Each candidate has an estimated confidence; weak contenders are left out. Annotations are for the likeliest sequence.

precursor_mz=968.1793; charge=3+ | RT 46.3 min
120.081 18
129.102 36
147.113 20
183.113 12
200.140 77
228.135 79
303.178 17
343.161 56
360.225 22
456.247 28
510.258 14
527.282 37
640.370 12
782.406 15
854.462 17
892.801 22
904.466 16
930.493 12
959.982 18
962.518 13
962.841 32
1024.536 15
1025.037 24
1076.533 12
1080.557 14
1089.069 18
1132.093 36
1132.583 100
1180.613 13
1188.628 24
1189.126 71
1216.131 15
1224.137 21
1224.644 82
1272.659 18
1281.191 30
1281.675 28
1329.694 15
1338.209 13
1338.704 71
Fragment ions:
m/z 147.113: y1 +K
m/z 360.225: y3 +NV
m/z 782.406: y14^2+
m/z 1024.536: y18^2+
m/z 1132.093: y20^2+ +SQ
m/z 1188.628: y21^2+ +L
m/z 1224.137: y22^2+ +A
m/z 1338.209: y24^2+ +DL
m/z 228.135: b2 +NL
m/z 343.161: b3 +D
m/z 456.247: b4 +L
m/z 527.282: b5 +A
m/z 640.370: b6 +L
m/z 129.102: y1-H2O
m/z 1329.694: y24-NH3^2+
m/z 510.258: b5-NH3
m/z 200.140: a2
m/z 962.518: precursor-NH3^3+
m/z 120.081: imm F
m/z 1025.037: y18^2+ iso1
Candidates, best first:
  NLDLALSQIQKDFGENAIMRLGDNVK | 0.90
Modified residues: none | Formula: C125H208N36O41S | Precursor mass error: +4.9 ppm | Explained intensity: 48% | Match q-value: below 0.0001 | From protein: Protein RecA (recA, B2UPW5) | Species: Akkermansia muciniphila | Precursor neutral mass: 2901.516 Da

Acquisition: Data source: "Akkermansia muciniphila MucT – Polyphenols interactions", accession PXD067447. The specimen is from Akkermansia muciniphila ATCC BAA-835. Recorded for this sample: strain: MucT (ATCC BAA-835); material: cells; medium: basal medium; treatment: vehicle control; time: 21 h. Proteins were proteolysed with trypsin. Data were collected with HCD fragmentation on Orbitrap Exploris 480.